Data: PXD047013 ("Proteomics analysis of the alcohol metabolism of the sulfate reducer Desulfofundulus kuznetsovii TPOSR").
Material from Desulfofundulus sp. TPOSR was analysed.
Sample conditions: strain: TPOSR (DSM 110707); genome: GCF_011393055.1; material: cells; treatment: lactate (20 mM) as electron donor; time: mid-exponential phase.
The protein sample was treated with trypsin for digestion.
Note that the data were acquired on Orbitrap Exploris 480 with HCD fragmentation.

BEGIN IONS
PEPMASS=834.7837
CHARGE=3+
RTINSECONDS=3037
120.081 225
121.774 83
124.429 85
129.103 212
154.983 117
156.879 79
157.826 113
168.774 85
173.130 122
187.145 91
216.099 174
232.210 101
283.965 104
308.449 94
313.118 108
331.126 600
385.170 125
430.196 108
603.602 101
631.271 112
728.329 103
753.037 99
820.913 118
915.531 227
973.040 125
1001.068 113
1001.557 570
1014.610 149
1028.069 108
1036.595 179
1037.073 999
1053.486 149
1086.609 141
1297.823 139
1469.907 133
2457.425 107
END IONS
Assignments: 129.103 (y1-H2O); 216.099 (b2); 313.118 (b3-H2O); 331.126 (b3); 430.196 (b4); 915.531 (y18 2+); 973.040 (y19 2+); 1001.557 (y20 2+); 1014.610 (y9); 1028.069 (y21-H2O 2+); 1037.073 (y21 2+); 1086.609 (y22 2+); 1469.907 (y14)
Candidates:
#1 TNDVAGDGTTTATVLAQ[Deamidated]AIVREGLK 0.80
#2 none of these 0.20
Measured neutral mass: 2501.329 Da